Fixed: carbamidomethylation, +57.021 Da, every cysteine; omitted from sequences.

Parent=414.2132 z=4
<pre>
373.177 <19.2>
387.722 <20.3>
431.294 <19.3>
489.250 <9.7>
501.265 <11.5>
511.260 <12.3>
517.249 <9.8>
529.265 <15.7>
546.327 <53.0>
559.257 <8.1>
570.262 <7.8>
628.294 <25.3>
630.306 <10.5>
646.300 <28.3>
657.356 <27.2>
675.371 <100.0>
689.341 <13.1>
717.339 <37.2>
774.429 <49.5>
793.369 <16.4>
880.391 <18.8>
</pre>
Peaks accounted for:
- y4, 431.294
- y5, 546.327
- y6, 675.371
- y7, 774.429
- y7^2, 387.722
- b3, 373.177
- b4, 559.257
- b5, 646.300
- b6, 717.339
- b7, 880.391
- y6-18, 657.356
- b5-18, 628.294
- a6, 689.341
Possible identities:
  SERWSAYVEDGKVK (99%)
Molecular formula: C73H112N20O24
Explained intensity: 82%
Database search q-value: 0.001
Order not shown by the fragments: S1-R3, G11-K14

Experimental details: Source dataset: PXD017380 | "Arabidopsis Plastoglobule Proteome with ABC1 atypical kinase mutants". The biological material was derived from Arabidopsis thaliana. The sample: strain: Col-0; time: 2.5 weeks growth; medium: soil, 16 hour photoperiod. Cleaved with trypsin. The instrument used was Q Exactive.